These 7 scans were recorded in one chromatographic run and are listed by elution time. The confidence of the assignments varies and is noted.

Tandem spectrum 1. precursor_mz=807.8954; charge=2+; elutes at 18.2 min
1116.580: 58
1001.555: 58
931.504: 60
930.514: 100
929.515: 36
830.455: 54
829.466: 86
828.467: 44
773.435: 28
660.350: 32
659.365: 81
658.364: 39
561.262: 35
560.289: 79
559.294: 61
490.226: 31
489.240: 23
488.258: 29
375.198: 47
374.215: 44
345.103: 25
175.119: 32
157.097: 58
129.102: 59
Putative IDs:
#1 GVGNGNDATGLVAN[+0.9840]AQR: 75%
#2 GVGNGNDATGLVANAQ[+0.9840]R: 25%
Observed mass: 1613.776 Da
Fragment annotation for the leading candidate: 930.514 [y(9)]; 829.466 [y(8)]; 659.365 [y(6)]; 560.289 [y(5)]; 129.102 [a(2)]; 157.097 [b(2)]; 1001.555 [y(10)]; 1116.580 [y(11)]; 374.215 [y(3)]; 175.119 [y(1)]; 489.240 [y(4)]

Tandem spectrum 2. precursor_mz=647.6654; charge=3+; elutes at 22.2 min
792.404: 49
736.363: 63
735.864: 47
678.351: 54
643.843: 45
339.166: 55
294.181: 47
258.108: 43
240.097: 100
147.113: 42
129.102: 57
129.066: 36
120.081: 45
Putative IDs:
#1 EQVLDNAETYKQQVFK selected as M+1: 90%
Explained intensity: 88% | Observed mass: 1939.974 Da (M+1 peak)
Fragment annotation: 240.097 [b(2)-H2O]; 736.363 [y(12)(2+)+i]; 129.102 [y(1)-H2O]; 339.166 [b(3)-H2O]; 678.351 [y(11)(2+)]; 792.404 [y(13)(2+)]; 294.181 [y(2)]; 735.864 [y(12)(2+)]; 120.081 [immonium F]; 258.108 [b(2)]; 147.113 [y(1)]

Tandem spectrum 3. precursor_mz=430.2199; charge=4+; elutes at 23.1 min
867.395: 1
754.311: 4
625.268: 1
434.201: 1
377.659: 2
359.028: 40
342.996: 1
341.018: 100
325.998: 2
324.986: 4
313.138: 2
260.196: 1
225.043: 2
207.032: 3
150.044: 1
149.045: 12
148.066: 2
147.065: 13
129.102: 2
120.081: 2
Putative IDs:
#1 RHESDELVTNFELK selected as M+1: 90%
Explained intensity: 8% | Observed mass: 1716.850 Da (M+1 peak)
Fragment annotation: 754.311 [b(6)]; 313.138 [b(5)(2+)]; 129.102 [y(1)-H2O]; 377.659 [b(6)(2+)]; 120.081 [immonium F]; 260.196 [y(2)]; 625.268 [b(5)]; 867.395 [b(7)]; 434.201 [b(7)(2+)]

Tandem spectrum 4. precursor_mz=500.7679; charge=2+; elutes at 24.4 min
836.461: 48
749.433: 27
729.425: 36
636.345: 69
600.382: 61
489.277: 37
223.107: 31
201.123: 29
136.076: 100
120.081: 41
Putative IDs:
#1 YSLFSQVR selected as M+1: 99%
Explained intensity: 80% | Observed mass: 999.521 Da (M+1 peak)
Fragment annotation: 136.076 [immonium Y]; 636.345 [y(5)]; 836.461 [y(7)]; 120.081 [immonium F]; 489.277 [y(4)]; 223.107 [a(2)]; 201.123 [int SL]; 749.433 [y(6)]

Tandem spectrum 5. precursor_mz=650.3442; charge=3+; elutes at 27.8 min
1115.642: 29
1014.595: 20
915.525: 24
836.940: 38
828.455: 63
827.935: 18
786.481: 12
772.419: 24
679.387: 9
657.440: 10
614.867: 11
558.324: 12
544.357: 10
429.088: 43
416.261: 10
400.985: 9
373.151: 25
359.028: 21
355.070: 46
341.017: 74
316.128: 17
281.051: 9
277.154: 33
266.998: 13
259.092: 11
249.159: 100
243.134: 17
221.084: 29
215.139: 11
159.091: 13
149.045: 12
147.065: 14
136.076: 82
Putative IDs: not identified
Observed mass: 1948.011 Da

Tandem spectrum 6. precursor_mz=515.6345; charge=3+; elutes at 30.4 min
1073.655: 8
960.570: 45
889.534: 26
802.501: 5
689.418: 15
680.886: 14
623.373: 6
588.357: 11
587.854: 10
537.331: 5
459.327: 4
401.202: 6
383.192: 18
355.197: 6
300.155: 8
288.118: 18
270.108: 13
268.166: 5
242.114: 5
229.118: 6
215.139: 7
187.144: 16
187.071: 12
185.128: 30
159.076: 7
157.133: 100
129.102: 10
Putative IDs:
#1 ALDATIASVTE[+14.0157]ALKK: 40%
Observed mass: 1543.882 Da
Fragment annotation: 157.133 [a(2)]; 960.570 [y(9)]; 185.128 [b(2)]; 889.534 [y(8)]; 288.118 [int DAT]; 187.144 [int TI-CO]; 680.886 [y(13)(2+)]; 270.108 [int DAT-H2O]; 187.071 [int DA]; 588.357 [y(11)(2+)+i]; 129.102 [y(1)-H2O]; 587.854 [y(11)(2+)]; 1073.655 [y(10)]; 300.155 [b(3)]; 215.139 [int TI]; 159.076 [int AS]; 229.118 [int LD]; 401.202 [int LDAT]; 623.373 [y(12)(2+)]; 802.501 [y(7)]; 537.331 [y(10)(2+)]; 459.327 [y(4)]

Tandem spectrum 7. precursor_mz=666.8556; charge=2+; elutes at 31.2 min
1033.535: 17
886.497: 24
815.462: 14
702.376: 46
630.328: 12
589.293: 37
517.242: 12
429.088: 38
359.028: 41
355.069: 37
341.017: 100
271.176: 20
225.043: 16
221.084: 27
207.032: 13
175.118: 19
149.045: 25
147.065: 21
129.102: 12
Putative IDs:
#1 AGGIMSILGELDR selected as M+1: 90%
Explained intensity: 30% | Observed mass: 1331.697 Da (M+1 peak)
Fragment annotation: 702.376 [y(6)]; 589.293 [y(5)]; 175.118 [y(1)]; 1033.535 [y(9)]; 815.462 [y(7)]; 630.328 [b(7)]; 517.242 [b(6)]

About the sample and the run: Conditions of this sample: material: biological traces on historical clothing; extract: SDS-PAGE single band, trypsin digest. The protease used was trypsin. Data were collected on Orbitrap Astral.